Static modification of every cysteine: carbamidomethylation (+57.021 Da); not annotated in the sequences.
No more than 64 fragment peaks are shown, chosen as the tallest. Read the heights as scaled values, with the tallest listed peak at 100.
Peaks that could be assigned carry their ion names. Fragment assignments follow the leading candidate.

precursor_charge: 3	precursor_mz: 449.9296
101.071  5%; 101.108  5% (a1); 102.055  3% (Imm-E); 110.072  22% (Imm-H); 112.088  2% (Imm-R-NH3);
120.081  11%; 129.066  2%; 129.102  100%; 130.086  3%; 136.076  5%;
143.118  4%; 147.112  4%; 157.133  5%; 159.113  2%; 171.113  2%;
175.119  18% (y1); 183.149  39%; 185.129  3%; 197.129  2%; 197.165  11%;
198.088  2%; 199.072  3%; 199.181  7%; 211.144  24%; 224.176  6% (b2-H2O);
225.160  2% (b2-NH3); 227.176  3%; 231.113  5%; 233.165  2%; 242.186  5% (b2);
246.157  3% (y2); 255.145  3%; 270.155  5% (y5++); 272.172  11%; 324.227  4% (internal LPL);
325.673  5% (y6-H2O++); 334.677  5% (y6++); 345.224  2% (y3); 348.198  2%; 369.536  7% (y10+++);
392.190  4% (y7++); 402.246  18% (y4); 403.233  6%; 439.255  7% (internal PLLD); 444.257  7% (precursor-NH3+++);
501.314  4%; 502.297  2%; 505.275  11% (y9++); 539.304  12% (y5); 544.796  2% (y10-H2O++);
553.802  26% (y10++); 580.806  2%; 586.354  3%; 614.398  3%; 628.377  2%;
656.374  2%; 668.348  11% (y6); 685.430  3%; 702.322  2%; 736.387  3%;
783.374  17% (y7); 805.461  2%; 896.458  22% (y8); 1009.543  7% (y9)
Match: KLPLLDEHGVAR
Confidence in the match: near certain
Competing matches: n/a
Mods: none | Formula: C60H102N18O17 | Precursor error: -0.0 ppm | Protein match: histidine kinase (MXAN_0733, Q1DEC4) | Observed mass: 1346.767 Da

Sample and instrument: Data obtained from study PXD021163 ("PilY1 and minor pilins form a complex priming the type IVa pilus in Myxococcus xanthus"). The origin of the sample is Myxococcus xanthus DK 1622. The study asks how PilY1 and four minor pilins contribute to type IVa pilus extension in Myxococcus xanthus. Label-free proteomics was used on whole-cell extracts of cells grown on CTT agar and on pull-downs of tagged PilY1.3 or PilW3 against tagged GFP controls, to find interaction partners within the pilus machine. Recorded for this sample: strain: DK1622 derivative. Peptides were generated by digestion with trypsin. Which instrument? Q Exactive.